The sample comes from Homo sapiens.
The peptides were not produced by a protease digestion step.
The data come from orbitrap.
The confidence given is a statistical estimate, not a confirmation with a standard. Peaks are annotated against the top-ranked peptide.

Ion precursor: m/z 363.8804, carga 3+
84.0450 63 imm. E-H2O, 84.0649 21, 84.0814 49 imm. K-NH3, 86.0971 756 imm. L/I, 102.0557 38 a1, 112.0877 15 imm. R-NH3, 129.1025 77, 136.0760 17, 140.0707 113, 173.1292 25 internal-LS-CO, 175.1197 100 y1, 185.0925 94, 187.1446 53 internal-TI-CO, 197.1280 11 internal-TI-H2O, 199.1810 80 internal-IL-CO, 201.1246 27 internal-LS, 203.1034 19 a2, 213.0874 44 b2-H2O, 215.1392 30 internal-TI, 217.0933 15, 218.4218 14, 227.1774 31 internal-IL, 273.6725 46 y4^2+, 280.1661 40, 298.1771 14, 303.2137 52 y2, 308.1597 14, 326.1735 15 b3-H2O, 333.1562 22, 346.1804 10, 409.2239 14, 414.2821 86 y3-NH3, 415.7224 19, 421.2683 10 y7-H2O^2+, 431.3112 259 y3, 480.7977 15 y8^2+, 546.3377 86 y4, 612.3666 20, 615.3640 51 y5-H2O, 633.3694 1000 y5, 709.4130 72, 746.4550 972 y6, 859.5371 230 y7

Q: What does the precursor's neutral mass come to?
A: Subtract 1.00728 from the m/z and multiply the result by 3: 1088.619 Da.

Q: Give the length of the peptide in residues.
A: 9 residues long.

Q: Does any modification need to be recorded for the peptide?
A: No modification to report.

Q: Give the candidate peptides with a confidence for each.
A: ETILSDKKR
Confidence: almost certain, 99%
Could also be: none close

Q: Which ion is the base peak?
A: Peak at m/z 633.3694, assigned y5: the last 5 residues (SDKKR), charge 1+.